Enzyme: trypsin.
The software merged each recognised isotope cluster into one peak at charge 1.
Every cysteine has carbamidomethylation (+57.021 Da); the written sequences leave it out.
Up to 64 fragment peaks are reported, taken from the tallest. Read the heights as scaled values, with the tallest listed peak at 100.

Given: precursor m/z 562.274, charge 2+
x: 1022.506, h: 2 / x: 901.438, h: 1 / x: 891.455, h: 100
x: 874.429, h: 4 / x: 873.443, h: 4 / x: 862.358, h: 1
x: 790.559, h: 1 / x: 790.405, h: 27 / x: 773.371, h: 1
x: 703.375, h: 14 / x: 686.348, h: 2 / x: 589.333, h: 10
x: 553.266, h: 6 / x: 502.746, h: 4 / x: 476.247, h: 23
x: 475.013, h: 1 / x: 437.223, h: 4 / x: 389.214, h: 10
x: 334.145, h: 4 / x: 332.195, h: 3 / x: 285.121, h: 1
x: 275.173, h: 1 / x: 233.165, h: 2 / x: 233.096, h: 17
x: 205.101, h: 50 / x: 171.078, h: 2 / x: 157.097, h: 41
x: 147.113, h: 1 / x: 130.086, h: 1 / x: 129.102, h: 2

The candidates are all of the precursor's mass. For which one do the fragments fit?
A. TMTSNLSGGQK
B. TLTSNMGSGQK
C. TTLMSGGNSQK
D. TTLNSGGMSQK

TMTSNLSGGQK (A). Ion types: b and y; matched: 12 for A, 5 for B, 4 for C and 3 for D.

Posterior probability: 0.99
Ions assigned:
y9	891.46
a2	205.10
y8	790.41
y5	476.25
b2	233.10
y7	703.38
y6	589.33
y4	389.21
p-H2O++	553.27
y9-H2O	873.44
y9-NH3	874.43
y10-H2O++	502.75
b3	334.15
y9-H2O++	437.22
y3	332.20
y1-H2O	129.10
y10	1022.51
y7-NH3	686.35
y8-NH3	773.37
y1	147.11
y2	275.17
y1-NH3	130.09